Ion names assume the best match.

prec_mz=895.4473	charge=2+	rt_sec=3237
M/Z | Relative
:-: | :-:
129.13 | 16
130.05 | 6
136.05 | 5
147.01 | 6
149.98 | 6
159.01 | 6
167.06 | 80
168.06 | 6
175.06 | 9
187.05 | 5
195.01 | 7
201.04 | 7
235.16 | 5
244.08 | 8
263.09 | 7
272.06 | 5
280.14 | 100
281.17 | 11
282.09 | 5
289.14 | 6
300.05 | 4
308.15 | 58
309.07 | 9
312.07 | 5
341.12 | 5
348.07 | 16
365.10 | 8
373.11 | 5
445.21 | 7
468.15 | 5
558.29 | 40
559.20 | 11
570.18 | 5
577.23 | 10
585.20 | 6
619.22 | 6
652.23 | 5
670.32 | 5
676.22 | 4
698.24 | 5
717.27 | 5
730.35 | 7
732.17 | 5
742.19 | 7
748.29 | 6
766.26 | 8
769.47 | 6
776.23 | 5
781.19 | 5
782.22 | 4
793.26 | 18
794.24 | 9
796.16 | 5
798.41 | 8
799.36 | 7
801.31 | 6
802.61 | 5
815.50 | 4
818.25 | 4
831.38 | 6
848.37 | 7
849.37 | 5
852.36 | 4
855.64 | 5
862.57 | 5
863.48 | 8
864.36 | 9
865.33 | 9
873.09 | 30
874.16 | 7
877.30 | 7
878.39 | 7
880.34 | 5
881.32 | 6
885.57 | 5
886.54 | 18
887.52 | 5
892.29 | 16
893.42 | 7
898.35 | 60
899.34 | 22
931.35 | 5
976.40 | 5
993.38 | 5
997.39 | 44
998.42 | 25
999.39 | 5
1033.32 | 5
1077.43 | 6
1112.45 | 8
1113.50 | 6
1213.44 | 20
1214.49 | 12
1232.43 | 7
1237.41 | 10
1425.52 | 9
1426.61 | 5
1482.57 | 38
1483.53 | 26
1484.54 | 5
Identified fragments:
167.06 a1
175.06 y1
272.06 y3-NH3
280.14 a2
289.14 y3
308.15 b2
348.07 b3-NH3
365.10 b3
445.21 y5
558.29 y6
577.23 b5
730.35 y8
793.26 b7
794.24 b7 13C
798.41 y17^2
801.31 y9
864.36 a8
880.34 y10-H2O
881.32 y10-NH3
886.54 prec-H2O^2
892.29 b8
893.42 b8 13C
898.35 y10
899.34 y10 13C
997.39 y11
998.42 y11 13C
1112.45 y12
1113.50 y12 13C
1213.44 y13
1214.49 y13 13C
1232.43 b12
1425.52 y15
1426.61 y15 13C
1482.57 y16
1483.53 y16 13C
Candidates: {"H[Carbamidomethyl]IGPDTDVPAGDIGVGGR": "low, 55%", "[Carbamidomethyl]-HIGPDTDVPAGDIGVGGR": "very low, 30%"}
The peaks do not settle the modification site.
Protein's organism: Exaiptasia diaphana

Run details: This sample is of Exaiptasia diaphana origin. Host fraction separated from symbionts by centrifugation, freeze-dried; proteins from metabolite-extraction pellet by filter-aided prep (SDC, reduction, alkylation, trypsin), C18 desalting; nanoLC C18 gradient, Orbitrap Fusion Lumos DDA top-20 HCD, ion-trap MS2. Conditions of this sample: material: host tissue fraction (symbionts removed). Digestion protease: trypsin. Note that the data were acquired on Orbitrap Fusion Lumos with HCD fragmentation. Fragment masses are of low resolution, good to about 0.5 m/z.